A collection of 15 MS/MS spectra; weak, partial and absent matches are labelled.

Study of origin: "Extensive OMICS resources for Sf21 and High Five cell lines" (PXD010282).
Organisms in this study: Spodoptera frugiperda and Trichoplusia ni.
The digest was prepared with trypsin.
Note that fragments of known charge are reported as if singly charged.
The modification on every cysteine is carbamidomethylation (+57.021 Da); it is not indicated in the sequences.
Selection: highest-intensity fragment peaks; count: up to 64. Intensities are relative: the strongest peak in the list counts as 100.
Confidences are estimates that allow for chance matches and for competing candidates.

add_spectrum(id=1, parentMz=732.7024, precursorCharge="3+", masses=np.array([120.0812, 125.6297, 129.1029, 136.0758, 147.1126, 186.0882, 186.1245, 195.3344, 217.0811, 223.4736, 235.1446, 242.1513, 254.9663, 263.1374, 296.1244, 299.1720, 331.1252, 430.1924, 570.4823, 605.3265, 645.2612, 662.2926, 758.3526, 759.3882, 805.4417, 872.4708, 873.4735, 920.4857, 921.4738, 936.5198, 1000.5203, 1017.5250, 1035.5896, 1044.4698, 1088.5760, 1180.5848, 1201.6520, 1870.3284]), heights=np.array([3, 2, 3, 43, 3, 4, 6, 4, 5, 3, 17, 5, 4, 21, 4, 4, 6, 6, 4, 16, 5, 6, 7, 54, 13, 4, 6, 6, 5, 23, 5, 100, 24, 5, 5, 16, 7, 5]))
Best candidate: NNSFQALIQYPDTVSAQTAK
Confidence: 90%
Calculated mass: 2195.0859 Da
Cleavages seen: 6 of 19
Stretches of unproven order: N1-A6, L7-Q9, P11-D12, T13-V14, S15-A19
Fragment annotation: 147.1126: y1+ +K | 605.3265: y6+ | 805.4417: y8+ +TV | 1017.5250: y10+ +PD | 1180.5848: y11+ +Y | 662.2926: b6+ | 129.1029: y1-H2O+ | 759.3882: y14-NH3++ | 645.2612: b6-NH3+ | 758.3526: b7-NH3+ | 217.0811: DT internal | 242.1513: IQ internal | 120.0812: Imm-F | 136.0758: Imm-Y

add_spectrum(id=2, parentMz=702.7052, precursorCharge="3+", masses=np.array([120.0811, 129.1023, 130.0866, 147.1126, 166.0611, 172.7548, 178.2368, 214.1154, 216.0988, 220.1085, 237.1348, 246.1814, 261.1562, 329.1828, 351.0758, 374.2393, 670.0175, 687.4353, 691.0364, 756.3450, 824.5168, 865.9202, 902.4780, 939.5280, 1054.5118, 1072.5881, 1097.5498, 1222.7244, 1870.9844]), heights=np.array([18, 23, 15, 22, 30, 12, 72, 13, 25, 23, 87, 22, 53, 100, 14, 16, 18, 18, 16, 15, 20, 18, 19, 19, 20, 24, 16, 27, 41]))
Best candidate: VHGEM[Oxidation]SVQGLIDHLNTLVK
Confidence: 90%
Calculated mass: 2105.0939 Da
Cleavages seen: 8 of 18
Stretches of unproven order: V1-H2, G3-V7, G9-L10, D12-H13, L14-L17
Fragment annotation: 147.1126: y1+ +K | 246.1814: y2+ +V | 687.4353: y6+ | 939.5280: y8+ +DH | 1222.7244: y11+ +GLI | 237.1348: b2+ +VH | 756.3450: b7+ | 1054.5118: b10+ +QGL | 129.1023: y1-H2O+ | 130.0866: y1-NH3+ | 865.9202: b16-NH3++ | 329.1828: LNT internal

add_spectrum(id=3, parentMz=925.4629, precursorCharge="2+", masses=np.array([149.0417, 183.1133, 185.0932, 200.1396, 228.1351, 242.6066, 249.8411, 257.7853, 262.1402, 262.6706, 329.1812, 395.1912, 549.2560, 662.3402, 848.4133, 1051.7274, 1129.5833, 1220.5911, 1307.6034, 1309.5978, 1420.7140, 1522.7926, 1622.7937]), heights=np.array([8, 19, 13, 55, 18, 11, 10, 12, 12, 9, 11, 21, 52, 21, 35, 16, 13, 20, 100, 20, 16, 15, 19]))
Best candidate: QVTTLSGDTVWLGTEDK
Confidence: 99%
Calculated mass: 1848.9105 Da
Cleavages seen: 9 of 16
Stretches of unproven order: Q1-V2, G7-V10, G13-E15, D16-K17
Fragment annotation: 262.1402: y2+ +DK | 549.2560: y5+ +GTE | 662.3402: y6+ +L | 848.4133: y7+ +W | 1220.5911: y11+ | 1307.6034: y12+ +S | 1420.7140: y13+ +L | 1622.7937: y15+ +TT | 228.1351: b2+ +QV | 329.1812: b3+ +T | 200.1396: a2+

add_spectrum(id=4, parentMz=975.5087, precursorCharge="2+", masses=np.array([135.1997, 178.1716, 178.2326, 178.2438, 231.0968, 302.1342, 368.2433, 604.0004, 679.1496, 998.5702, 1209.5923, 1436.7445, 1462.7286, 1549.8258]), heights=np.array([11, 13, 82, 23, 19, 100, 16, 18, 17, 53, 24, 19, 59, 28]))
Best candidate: TEAVINITRPHDDVQNK
Confidence: 90%
Calculated mass: 1948.9967 Da
Cleavages seen: 7 of 16
Stretches of unproven order: T1-E2, N6-I7, T8-R9, P10-D13, V14-K17
Fragment annotation: 1209.5923: y10+ | 1436.7445: y12+ +NI | 1549.8258: y13+ +I | 231.0968: b2+ +TE | 302.1342: b3+ +A | 998.5702: b9+ | 1462.7286: b13+

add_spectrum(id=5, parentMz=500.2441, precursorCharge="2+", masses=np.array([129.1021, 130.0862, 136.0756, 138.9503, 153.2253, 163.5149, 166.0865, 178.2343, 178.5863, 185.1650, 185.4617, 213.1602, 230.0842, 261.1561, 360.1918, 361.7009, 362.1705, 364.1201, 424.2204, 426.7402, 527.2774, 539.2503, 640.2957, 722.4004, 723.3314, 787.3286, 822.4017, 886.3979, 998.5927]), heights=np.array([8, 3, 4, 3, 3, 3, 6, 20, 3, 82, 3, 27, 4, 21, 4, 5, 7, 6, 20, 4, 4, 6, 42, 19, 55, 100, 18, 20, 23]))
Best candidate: IVM[Oxidation]TDYNK
Confidence: 99%
Calculated mass: 998.4743 Da
Cleavages seen: 6 of 7
Stretches of unproven order: N7-K8
Fragment annotation: 261.1561: y2+ +NK | 424.2204: y3+ +Y | 539.2503: y4+ +D | 640.2957: y5+ +T | 787.3286: y6+ +M[Oxidation] | 886.3979: y7+ +V | 213.1602: b2+ +IV | 360.1918: b3+ +M[Oxidation] | 129.1021: y1-H2O+ | 130.0862: y1-NH3+ | 723.3314: y6-CH4SO+ | 822.4017: y7-CH4SO+ | 185.1650: a2+ | 364.1201: M[Oxidation]TD internal | 136.0756: Imm-Y

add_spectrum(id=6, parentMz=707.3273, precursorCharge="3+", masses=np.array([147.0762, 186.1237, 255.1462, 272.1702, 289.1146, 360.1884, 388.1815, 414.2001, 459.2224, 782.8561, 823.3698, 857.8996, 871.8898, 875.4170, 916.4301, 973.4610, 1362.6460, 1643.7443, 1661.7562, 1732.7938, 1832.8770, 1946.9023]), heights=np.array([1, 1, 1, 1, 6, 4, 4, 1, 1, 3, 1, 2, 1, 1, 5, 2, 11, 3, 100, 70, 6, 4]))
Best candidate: SSNVAPSDSERDCSATLAPR
Confidence: 90%
Calculated mass: 2118.9600 Da
Cleavages seen: 7 of 19
Stretches of unproven order: S7-D8, S9-A18, P19-R20
Fragment annotation: 272.1702: y2+ +PR | 1362.6460: y12+ | 782.8561: y14++ +SD | 1661.7562: y15+ +P | 1732.7938: y16+ +A | 916.4301: y17++ +V | 973.4610: y18++ +N | 289.1146: b3+ +SSN | 388.1815: b4+ +V | 459.2224: b5+ +A | 255.1462: y2-NH3+ | 1643.7443: y15-H2O+ | 857.8996: y16-H2O++ | 147.0762: a2+ | 360.1884: a4+

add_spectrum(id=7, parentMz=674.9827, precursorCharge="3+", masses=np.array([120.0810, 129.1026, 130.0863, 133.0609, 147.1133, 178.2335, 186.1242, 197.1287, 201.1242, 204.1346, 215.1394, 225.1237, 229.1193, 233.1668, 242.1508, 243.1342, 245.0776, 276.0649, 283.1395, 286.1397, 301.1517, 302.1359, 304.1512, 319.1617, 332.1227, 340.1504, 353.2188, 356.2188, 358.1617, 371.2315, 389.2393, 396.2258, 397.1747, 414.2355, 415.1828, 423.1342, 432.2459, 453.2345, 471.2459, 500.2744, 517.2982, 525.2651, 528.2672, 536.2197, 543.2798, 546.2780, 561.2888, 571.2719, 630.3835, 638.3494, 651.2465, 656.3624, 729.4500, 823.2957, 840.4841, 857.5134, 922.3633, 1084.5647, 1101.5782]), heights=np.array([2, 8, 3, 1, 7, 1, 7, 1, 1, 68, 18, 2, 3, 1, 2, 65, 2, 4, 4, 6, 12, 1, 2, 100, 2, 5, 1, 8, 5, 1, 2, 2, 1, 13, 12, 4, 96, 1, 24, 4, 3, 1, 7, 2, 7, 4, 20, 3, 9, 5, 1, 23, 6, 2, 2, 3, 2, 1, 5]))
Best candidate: DCFLDDGVDEQVLQELK
Confidence: 90%
Calculated mass: 2021.9252 Da
Cleavages seen: 12 of 16
Stretches of unproven order: D1-C2, D6-G7, D9-E10, E15-L16
Fragment annotation: 147.1133: y1+ +K | 389.2393: y3+ +EL | 517.2982: y4+ +Q | 630.3835: y5+ +L | 729.4500: y6+ +V | 857.5134: y7+ +Q | 1101.5782: y9+ +DE | 276.0649: b2+ +DC | 423.1342: b3+ +F | 536.2197: b4+ +L | 651.2465: b5+ +D | 823.2957: b7+ +DG | 922.3633: b8+ +V | 129.1026: y1-H2O+ | 130.0863: y1-NH3+ | 371.2315: y3-H2O+ | 500.2744: y4-NH3+ | 356.2188: y6-H2O++ | 840.4841: y7-NH3+ | 1084.5647: y9-NH3+ | 120.0810: Imm-F

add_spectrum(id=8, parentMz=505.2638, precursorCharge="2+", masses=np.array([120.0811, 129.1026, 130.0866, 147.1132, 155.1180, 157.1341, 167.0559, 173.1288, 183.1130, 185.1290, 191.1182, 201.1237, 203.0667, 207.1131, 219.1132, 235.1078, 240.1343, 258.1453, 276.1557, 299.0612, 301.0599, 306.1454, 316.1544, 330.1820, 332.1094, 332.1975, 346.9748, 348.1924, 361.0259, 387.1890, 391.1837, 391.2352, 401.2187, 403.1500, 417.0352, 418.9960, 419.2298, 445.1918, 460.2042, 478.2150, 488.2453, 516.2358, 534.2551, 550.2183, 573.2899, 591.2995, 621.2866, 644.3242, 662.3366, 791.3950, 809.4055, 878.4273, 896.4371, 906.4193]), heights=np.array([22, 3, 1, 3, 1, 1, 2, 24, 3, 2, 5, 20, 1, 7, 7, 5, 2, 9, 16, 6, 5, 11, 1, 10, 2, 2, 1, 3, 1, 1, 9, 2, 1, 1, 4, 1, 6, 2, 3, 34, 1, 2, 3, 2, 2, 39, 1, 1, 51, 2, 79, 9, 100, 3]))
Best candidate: ISFAISDEK
Confidence: 99%
Calculated mass: 1008.5128 Da
Cleavages seen: 8 of 8
Stretches of unproven order: none
Fragment annotation: 147.1132: y1+ +K | 276.1557: y2+ +E | 391.1837: y3+ +D | 478.2150: y4+ +S | 591.2995: y5+ +I | 662.3366: y6+ +A | 809.4055: y7+ +F | 896.4371: y8+ +S | 201.1237: b2+ +IS | 348.1924: b3+ +F | 419.2298: b4+ +A | 129.1026: y1-H2O+ | 130.0866: y1-NH3+ | 258.1453: y2-H2O+ | 460.2042: y4-H2O+ | 573.2899: y5-H2O+ | 644.3242: y6-H2O+ | 791.3950: y7-H2O+ | 878.4273: y8-H2O+ | 183.1130: b2-H2O+ | 330.1820: b3-H2O+ | 401.2187: b4-H2O+ | 173.1288: a2+ | 391.2352: a4+ | 157.1341: AI-CO internal | 185.1290: AI internal | 191.1182: FA-CO internal | 203.0667: SD internal | 207.1131: SF-CO internal | 219.1132: FA internal | 235.1078: SF internal | 306.1454: SFA internal | 332.1094: SDE internal | 332.1975: FAI internal | 387.1890: AISD internal | 445.1918: ISDE internal | 120.0811: Imm-F

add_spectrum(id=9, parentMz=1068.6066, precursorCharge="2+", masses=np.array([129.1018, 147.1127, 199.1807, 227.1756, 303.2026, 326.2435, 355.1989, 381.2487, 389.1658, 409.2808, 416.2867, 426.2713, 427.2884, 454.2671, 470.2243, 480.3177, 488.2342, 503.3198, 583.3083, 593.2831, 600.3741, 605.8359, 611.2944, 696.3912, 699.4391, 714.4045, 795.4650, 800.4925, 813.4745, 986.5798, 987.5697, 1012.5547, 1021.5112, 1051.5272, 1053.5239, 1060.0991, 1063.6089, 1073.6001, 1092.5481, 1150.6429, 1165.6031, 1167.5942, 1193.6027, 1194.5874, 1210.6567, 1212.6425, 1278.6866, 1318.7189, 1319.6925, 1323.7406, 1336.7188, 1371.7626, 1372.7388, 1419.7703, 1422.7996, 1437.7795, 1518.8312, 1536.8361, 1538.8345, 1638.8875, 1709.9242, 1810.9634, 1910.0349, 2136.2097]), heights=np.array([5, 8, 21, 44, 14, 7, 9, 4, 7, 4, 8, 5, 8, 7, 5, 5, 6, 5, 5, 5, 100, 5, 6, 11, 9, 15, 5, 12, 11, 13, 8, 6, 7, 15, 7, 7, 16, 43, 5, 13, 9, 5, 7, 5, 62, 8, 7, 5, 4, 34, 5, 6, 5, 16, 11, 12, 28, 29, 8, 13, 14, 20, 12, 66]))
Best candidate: ILVTATDVIHSWTVPSLGVK
Confidence: 99%
Calculated mass: 2135.1990 Da
Cleavages seen: 16 of 19
Stretches of unproven order: T6-D7, G18-V19
Fragment annotation: 147.1127: y1+ +K | 303.2026: y3+ +GV | 416.2867: y4+ +L | 503.3198: y5+ +S | 600.3741: y6+ +P | 699.4391: y7+ +V | 800.4925: y8+ +T | 986.5798: y9+ +W | 1073.6001: y10+ +S | 1210.6567: y11+ +H | 605.8359: y11++ | 1323.7406: y12+ +I | 1422.7996: y13+ +V | 1638.8875: y15+ +TD | 1709.9242: y16+ +A | 1810.9634: y17+ +T | 1910.0349: y18+ +V | 227.1756: b2+ +IL | 326.2435: b3+ +V | 427.2884: b4+ +T | 714.4045: b7+ +ATD | 813.4745: b8+ +V | 1063.6089: b10+ +IH | 1150.6429: b11+ +S | 1336.7188: b12+ +W | 1437.7795: b13+ +T | 1536.8361: b14+ +V | 129.1018: y1-H2O+ | 409.2808: b4-H2O+ | 480.3177: b5-H2O+ | 696.3912: b7-H2O+ | 795.4650: b8-H2O+ | 1318.7189: b12-H2O+ | 1419.7703: b13-H2O+ | 1518.8312: b14-H2O+ | 199.1807: a2+ | 1060.0991: precursor-NH3++ | 2136.2097: precursor+ | 355.1989: PSLG internal | 389.1658: TATD internal | 454.2671: PSLGV internal

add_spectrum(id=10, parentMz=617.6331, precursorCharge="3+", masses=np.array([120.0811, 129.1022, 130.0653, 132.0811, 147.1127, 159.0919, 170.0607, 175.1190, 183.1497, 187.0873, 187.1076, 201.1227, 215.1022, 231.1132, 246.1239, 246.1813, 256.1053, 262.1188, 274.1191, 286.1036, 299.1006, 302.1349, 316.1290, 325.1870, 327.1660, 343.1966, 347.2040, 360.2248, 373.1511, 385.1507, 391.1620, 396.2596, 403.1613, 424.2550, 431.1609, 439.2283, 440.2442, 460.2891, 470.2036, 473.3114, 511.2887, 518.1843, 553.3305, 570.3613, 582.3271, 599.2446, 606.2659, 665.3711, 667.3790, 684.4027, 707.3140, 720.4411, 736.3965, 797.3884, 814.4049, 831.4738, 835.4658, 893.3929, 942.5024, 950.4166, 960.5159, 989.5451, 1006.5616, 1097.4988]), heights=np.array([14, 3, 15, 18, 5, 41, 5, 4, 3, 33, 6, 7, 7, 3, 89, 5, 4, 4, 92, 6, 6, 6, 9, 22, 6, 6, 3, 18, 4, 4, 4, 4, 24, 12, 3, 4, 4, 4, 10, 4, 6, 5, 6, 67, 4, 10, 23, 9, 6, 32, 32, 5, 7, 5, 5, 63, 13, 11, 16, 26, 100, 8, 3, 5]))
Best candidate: SPAALAATAFGWTGNMER
Confidence: 99%
Calculated mass: 1849.8781 Da
Cleavages seen: 8 of 17
Stretches of unproven order: S1-A4, L5-A6, T8-F10, G14-E17
Fragment annotation: 175.1190: y1+ +R | 606.2659: y5+ | 707.3140: y6+ +T | 893.3929: y7+ +W | 950.4166: y8+ +G | 327.1660: b4+ | 511.2887: b6+ +LA | 582.3271: b7+ +A | 736.3965: b9-H2O+ | 120.0811: Imm-F | 159.0919: Imm-W

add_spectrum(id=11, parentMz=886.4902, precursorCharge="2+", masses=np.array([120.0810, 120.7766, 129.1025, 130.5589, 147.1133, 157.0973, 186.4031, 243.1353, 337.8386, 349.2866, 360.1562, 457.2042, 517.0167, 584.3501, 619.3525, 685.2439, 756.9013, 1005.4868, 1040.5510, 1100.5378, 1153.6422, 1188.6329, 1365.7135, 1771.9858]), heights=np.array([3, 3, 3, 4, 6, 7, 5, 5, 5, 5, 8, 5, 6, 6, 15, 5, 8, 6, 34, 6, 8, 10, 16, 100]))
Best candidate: RGIEKPPFDLPDFIK
Confidence: 90%
Calculated mass: 1770.9669 Da
Cleavages seen: 6 of 14
Stretches of unproven order: R1-K5, P6-D9, P11-D12
Fragment annotation: 147.1133: y1+ +K | 619.3525: y5+ | 1188.6329: y10+ | 584.3501: b5+ | 1040.5510: b9+ | 1153.6422: b10+ +L | 1365.7135: b12+ +PD | 756.9013: b13++ +F | 129.1025: y1-H2O+ | 1771.9858: precursor+ | 360.1562: PFD internal | 120.0810: Imm-F

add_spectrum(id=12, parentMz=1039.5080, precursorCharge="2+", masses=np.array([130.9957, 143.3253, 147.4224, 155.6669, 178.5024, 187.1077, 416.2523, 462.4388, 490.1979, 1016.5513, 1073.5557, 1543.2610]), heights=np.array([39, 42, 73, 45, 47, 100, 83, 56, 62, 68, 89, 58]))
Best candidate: DVTSPNYDLGPATM[Oxidation]LAPTAK
Confidence: 60%
Not ruled out: something unlisted, 40%
Fragment annotation: 416.2523: y4+ | 1016.5513: y10+ | 1073.5557: y11+ +G | 187.1077: a2+

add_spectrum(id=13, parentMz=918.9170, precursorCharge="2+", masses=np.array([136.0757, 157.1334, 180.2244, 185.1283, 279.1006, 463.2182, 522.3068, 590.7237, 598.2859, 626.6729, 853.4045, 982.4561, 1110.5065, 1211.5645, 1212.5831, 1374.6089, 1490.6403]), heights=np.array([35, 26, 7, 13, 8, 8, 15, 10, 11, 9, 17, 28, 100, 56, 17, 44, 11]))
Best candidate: ALYDYTGAESDELSFR
Confidence: 90%
Calculated mass: 1835.8214 Da
Cleavages seen: 7 of 15
Stretches of unproven order: A1-L2, Y3-D4, G7-A8, S10-E12, L13-R16
Fragment annotation: 522.3068: y4+ | 853.4045: y7+ +SDE | 982.4561: y8+ +E | 1110.5065: y10+ +GA | 1211.5645: y11+ +T | 1374.6089: y12+ +Y | 185.1283: b2+ +AL | 463.2182: b4+ +YD | 157.1334: a2+ | 136.0757: Imm-Y

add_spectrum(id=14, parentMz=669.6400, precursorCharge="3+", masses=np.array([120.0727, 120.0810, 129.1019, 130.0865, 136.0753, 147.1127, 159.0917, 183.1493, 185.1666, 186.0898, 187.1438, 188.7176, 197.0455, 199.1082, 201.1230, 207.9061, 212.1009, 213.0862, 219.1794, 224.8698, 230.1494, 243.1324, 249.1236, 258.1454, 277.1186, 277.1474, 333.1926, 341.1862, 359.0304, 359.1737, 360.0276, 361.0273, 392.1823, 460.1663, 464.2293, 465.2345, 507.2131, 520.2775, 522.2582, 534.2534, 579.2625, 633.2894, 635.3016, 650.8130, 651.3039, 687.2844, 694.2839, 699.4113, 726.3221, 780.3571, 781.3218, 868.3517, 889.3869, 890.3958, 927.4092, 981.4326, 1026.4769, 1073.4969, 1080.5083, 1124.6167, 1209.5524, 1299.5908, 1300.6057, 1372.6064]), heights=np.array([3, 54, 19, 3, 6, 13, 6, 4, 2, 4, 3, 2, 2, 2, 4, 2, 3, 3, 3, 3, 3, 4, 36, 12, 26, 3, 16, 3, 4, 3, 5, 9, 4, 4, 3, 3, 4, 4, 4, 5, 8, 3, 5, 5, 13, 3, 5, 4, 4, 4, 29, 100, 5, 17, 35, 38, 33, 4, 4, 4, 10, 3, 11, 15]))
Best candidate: FEETKYEVLSSDDMWK
Confidence: 99%
Calculated mass: 2005.8979 Da
Cleavages seen: 13 of 15
Stretches of unproven order: F1-E2, E3-T4
Fragment annotation: 147.1127: y1+ +K | 333.1926: y2+ +W | 464.2293: y3+ +M | 579.2625: y4+ +D | 694.2839: y5+ +D | 781.3218: y6+ +S | 868.3517: y7+ +S | 981.4326: y8+ +L | 1080.5083: y9+ +V | 1209.5524: y10+ +E | 1372.6064: y11+ +Y | 277.1186: b2+ +FE | 507.2131: b4+ +ET | 635.3016: b5+ +K | 927.4092: b7+ +YE | 1026.4769: b8+ +V | 129.1019: y1-H2O+ | 130.0865: y1-NH3+ | 780.3571: b6-H2O+ | 249.1236: a2+ | 201.1230: LS internal | 230.1494: TK internal | 392.1823: YEV internal | 520.2775: KYEV internal | 522.2582: ETKY internal | 120.0810: Imm-F | 136.0753: Imm-Y | 159.0917: Imm-W

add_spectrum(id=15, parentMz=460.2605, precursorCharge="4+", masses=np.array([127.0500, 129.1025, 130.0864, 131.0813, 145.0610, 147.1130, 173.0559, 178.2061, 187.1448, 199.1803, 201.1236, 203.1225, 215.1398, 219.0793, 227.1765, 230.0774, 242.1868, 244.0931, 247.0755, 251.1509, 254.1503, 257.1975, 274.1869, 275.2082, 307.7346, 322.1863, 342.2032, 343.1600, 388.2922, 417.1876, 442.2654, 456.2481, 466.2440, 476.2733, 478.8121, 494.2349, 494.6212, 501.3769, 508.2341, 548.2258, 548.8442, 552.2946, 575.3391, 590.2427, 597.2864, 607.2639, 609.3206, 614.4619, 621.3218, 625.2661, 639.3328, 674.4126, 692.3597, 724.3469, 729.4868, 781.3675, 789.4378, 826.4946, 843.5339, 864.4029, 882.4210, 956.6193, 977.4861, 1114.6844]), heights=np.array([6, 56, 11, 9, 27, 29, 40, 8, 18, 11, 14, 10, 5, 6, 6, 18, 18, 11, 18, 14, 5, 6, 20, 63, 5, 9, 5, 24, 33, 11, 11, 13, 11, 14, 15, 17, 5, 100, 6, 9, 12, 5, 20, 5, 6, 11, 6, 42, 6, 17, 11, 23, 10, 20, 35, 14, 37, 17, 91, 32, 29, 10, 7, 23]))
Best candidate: DGALHMVGTLNDILIKK
Confidence: 99%
Calculated mass: 1837.0132 Da
Cleavages seen: 14 of 16
Stretches of unproven order: D1-G2, M6-V7
Fragment annotation: 147.1130: y1+ +K | 275.2082: y2+ +K | 388.2922: y3+ +I | 501.3769: y4+ +L | 614.4619: y5+ +I | 307.7346: y5++ | 729.4868: y6+ +D | 843.5339: y7+ +N | 956.6193: y8+ +L | 478.8121: y8++ | 1114.6844: y10+ +GT | 494.6212: y13+++ +HMV | 173.0559: b2+ +DG | 244.0931: b3+ +A | 494.2349: b5+ +LH | 724.3469: b7+ +MV | 781.3675: b8+ +G | 882.4210: b9+ +T | 129.1025: y1-H2O+ | 130.0864: y1-NH3+ | 257.1975: y2-H2O+ | 548.8442: y10-H2O++ | 607.2639: b6-H2O+ | 864.4029: b9-H2O+ | 977.4861: b10-H2O+ | 145.0610: a2+ | 466.2440: a5+ | 187.1448: TL-CO internal | 199.1803: IL-CO internal | 215.1398: TL internal | 227.1765: IL internal | 230.0774: ND internal | 242.1868: IK internal | 251.1509: LH internal | 322.1863: ALH internal | 342.2032: DIL internal | 343.1600: LND internal | 456.2481: LNDI internal